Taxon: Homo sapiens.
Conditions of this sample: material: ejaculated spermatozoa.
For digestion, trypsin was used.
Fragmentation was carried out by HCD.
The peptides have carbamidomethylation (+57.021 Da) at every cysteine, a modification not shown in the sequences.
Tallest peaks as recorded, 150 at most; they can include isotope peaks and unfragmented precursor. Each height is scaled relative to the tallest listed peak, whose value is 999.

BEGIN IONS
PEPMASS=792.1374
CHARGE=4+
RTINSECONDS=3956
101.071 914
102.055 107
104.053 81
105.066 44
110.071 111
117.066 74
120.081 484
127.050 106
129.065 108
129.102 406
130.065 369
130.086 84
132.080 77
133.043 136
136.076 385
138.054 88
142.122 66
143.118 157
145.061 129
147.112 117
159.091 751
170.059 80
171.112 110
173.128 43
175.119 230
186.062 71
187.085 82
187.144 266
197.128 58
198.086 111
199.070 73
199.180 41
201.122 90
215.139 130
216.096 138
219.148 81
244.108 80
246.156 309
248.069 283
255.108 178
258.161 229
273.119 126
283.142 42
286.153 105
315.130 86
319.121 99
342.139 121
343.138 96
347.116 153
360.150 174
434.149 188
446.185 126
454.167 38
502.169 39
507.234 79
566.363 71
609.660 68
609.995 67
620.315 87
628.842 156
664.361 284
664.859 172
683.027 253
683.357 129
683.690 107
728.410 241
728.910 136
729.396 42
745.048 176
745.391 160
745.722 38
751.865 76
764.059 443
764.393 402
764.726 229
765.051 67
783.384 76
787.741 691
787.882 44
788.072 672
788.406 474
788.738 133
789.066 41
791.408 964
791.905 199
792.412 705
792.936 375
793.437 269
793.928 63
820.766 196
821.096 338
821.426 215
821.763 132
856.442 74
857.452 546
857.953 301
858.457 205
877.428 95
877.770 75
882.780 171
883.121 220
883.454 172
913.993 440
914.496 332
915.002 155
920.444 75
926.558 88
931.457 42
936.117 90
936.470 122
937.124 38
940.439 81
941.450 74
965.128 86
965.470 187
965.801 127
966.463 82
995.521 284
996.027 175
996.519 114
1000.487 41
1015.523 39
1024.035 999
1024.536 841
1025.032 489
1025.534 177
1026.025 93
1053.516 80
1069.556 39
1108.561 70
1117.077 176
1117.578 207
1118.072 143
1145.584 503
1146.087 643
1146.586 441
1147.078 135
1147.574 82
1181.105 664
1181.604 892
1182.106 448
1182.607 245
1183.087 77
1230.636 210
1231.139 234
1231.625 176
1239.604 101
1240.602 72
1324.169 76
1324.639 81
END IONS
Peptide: GSQSCWVAGWGYIEEKAPRPSSILMEAR 0.99
PTMs: only the fixed ones
Intensity explained: 72%
Source protein: Acrosin (ACR, P10323)
Protein positions: 173-200
Taxon: Homo sapiens
Neutral mass: 3164.520 Da
Residues the ladder does not order: G1-S2, P18-E26
Fragment ions: 101.07 = imm(Q), 102.06 = imm(E), 104.05 = imm(M), 117.07 = a2, 127.05 = b2-H2O, 129.07 = internal AG, 133.04 = imm(C(cam)), 136.08 = imm(Y), 143.12 = internal VA-CO, 145.06 = b2, 159.09 = imm(W), 171.11 = internal VA, 173.13 = internal SI-CO, 175.12 = y1, 198.09 = internal SQ-H2O, 201.12 = internal SI, 216.10 = internal SQ, 244.11 = internal GW, 246.16 = y2, 248.07 = internal SC, 255.11 = b3-H2O, 258.16 = internal WV-CO, 273.12 = b3, 286.15 = internal WV, 319.12 = internal CW-CO, 342.14 = b4-H2O, 347.12 = internal CW, 360.15 = b4, 434.15 = internal SCW, 446.19 = internal CWV, 502.17 = b5-H2O, 609.66 = y16³⁺, 610.00 = y16³⁺ isotope, 628.84 = y11²⁺, 664.36 = y12²⁺, 664.86 = y12²⁺ isotope, 683.03 = y18³⁺, 683.36 = y18³⁺ isotope, 683.69 = y18³⁺ 2nd isotope, 728.41 = y13²⁺, 728.91 = y13²⁺ isotope, 745.05 = y19³⁺, 764.06 = y20³⁺, 764.39 = y20³⁺ isotope, 764.73 = y20³⁺ 2nd isotope, 787.74 = y21³⁺, 787.88 = precursor-NH3⁴⁺, 788.07 = y21³⁺ isotope, 788.41 = y21³⁺ 2nd isotope, 788.74 = y21³⁺ 3rd isotope, 820.77 = y22³⁺, 821.10 = y22³⁺ isotope, 821.43 = y22³⁺ 2nd isotope, 821.76 = y22³⁺ 3rd isotope, 857.45 = y15²⁺, 857.95 = y15²⁺ isotope, 858.46 = y15²⁺ 2nd isotope, 882.78 = y23³⁺, 883.12 = y23³⁺ isotope, 883.45 = y23³⁺ 2nd isotope, 913.99 = y16²⁺, 914.50 = y16²⁺ isotope, 915.00 = y16²⁺ 2nd isotope, 995.52 = y17²⁺, 996.03 = y17²⁺ isotope, 1015.52 = y18-NH3²⁺, 1024.04 = y18²⁺, 1024.54 = y18²⁺ isotope, 1025.03 = y18²⁺ 2nd isotope, 1025.53 = y18²⁺ 3rd isotope, 1108.56 = y19-NH3²⁺, 1117.08 = y19²⁺, 1117.58 = y19²⁺ isotope, 1118.07 = y19²⁺ 2nd isotope, 1145.58 = y20²⁺, 1146.09 = y20²⁺ isotope, 1146.59 = y20²⁺ 2nd isotope, 1147.08 = y20²⁺ 3rd isotope, 1181.11 = y21²⁺, 1181.60 = y21²⁺ isotope, 1182.11 = y21²⁺ 2nd isotope, 1182.61 = y21²⁺ 3rd isotope, 1230.64 = y22²⁺, 1231.14 = y22²⁺ isotope